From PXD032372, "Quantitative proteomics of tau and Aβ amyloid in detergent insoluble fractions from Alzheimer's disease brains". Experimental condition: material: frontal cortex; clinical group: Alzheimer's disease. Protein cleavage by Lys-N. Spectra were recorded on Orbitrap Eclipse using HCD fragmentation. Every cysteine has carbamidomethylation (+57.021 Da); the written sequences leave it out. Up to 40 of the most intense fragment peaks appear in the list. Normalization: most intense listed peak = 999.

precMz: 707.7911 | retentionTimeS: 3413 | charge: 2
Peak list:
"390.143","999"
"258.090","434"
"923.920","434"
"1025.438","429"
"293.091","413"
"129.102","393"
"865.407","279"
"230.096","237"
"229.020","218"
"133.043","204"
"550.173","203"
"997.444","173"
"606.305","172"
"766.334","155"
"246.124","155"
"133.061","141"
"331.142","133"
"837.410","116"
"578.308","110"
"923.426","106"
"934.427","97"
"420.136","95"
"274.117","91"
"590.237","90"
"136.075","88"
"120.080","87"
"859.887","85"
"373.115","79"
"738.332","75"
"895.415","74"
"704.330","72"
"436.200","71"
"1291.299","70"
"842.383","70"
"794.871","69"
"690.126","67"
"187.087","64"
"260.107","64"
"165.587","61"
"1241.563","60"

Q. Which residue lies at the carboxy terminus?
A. Residue: asparagine (N).

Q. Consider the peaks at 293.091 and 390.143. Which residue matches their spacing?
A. Gap of 97.052 observed, consistent with residue mass 97.053 for proline (P).

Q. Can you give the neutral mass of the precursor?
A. With 1.00728 as the proton mass, (m/z − 1.00728) × 2 = 1413.568 Da.

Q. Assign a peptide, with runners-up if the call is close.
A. KFCGLCVCPCN
Match confidence: 99%

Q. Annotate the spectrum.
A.
m/z 133.06: y1
m/z 293.09: y2
m/z 390.14: y3
m/z 550.17: y4
m/z 436.20: b3
m/z 606.31: b5
m/z 766.33: b6
m/z 865.41: b7
m/z 1025.44: b8
m/z 373.12: y3-NH3
m/z 578.31: a5
m/z 837.41: a7
m/z 997.44: a8
m/z 230.10: internal-CP-CO
m/z 258.09: internal-CP
m/z 260.11: internal-CV
m/z 331.14: internal-CGL
m/z 420.14: internal-CVC
m/z 120.08: immonium F
m/z 133.04: immonium C(cam)